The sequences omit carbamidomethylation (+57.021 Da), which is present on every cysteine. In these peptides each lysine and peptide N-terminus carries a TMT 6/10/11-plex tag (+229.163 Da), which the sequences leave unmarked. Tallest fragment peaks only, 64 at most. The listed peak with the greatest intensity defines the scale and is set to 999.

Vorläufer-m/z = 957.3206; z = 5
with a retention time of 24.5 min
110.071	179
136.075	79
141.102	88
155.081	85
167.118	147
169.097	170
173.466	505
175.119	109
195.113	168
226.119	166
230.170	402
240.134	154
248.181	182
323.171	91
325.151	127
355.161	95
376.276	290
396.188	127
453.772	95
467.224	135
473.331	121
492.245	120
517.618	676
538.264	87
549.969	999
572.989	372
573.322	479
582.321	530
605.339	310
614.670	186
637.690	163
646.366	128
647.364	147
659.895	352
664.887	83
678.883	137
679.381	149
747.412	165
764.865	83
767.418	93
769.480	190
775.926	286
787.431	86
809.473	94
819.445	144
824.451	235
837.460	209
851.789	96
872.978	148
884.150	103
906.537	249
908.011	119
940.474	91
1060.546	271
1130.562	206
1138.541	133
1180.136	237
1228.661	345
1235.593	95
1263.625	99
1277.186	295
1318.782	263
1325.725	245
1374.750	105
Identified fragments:
| m/z | ion |
|---|---|
| 376.276 | y1 +K |
| 1318.782 | y9 |
| 659.895 | y9++ |
| 1180.136 | y19++ |
| 1228.661 | y20++ +P |
| 819.445 | y20+++ |
| 1277.186 | y21++ +P |
| 851.789 | y21+++ |
| 1325.725 | y22++ +P |
| 884.150 | y22+++ |
| 769.480 | b5 |
| 906.537 | b6 +H |
| 453.772 | b6++ |
| 678.883 | b10++ |
| 747.412 | b11++ +H |
| 775.926 | b12++ +G |
| 517.618 | b12+++ |
| 824.451 | b13++ +P |
| 549.969 | b13+++ |
| 872.978 | b14++ +P |
| 582.321 | b14+++ |
| 614.670 | b15+++ +P |
| 679.381 | b17+++ +PP |
| 767.418 | b12-NH3++ |
| 141.102 | internal PA-CO |
| 155.081 | internal GP |
| 167.118 | internal PP-CO |
| 169.097 | internal PA |
| 195.113 | internal PP |
| 226.119 | internal PQ |
| 323.171 | internal PPQ |
| 467.224 | internal PPASN |
| 110.071 | immonium H |
| 230.170 | tag ion |
Plausible peptides:
1. ALVQQHPPQQHGPPPPPPPPPPASNNLSELDPDRLPNHIK [90%]
Precursor error: +2.2 ppm
Share of listed intensity explained: 62%
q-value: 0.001
Observed mass: 4781.567 Da
Residues whose order the peaks leave open: A1-Q5, P7-Q10, P22-D31, P32-I39

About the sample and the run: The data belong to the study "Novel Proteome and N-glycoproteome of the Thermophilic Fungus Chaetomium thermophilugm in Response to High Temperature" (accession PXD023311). organism=Thermochaetoides thermophila. Sample conditions: strain: CGMCC 3.17990; material: mycelium; medium: CCM medium; time: 3 days growth; temperature: 30, 50 and 55 °C mixed in one TMT set; fraction: 1. Enzymatic digestion was performed using trypsin. Data were collected with HCD fragmentation on Q Exactive Plus.